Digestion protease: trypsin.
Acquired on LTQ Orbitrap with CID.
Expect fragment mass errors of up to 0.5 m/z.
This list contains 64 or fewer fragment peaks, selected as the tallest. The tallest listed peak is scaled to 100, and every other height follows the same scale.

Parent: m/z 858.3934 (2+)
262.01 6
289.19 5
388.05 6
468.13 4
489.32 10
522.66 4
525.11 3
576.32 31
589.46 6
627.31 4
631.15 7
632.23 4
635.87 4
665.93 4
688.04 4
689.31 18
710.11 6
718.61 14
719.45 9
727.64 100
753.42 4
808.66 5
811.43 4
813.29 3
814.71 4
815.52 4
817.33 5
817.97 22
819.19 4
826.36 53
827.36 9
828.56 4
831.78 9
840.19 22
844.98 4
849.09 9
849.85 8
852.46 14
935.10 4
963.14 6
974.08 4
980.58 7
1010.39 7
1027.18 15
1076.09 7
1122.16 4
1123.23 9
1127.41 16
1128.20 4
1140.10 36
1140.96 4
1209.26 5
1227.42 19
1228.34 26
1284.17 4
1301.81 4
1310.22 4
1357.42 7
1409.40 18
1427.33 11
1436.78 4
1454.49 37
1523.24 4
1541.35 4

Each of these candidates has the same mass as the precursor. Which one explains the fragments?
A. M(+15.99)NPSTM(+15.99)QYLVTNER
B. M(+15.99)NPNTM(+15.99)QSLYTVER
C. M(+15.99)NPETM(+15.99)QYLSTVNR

Best fit: C
Series b and y, matched ions: 6 for A, 6 for B and 19 for C.

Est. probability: 99%
Fragment matches: 262.01 b2 | 289.19 y2 | 388.05 y3 | 489.32 y4 | 576.32 y5 | 689.31 y6 | 727.64 y12++ | 849.09 precursor-H2O++ | 852.46 y7 | 980.58 y8 | 1010.39 b8-NH3 | 1027.18 b8 | 1123.23 b9-NH3 | 1127.41 y9 | 1140.10 b9 | 1140.96 b9 isotope | 1209.26 b10-H2O | 1227.42 b10 | 1228.34 y10 | 1357.42 y11 | 1409.40 b12-H2O | 1427.33 b12 | 1454.49 y12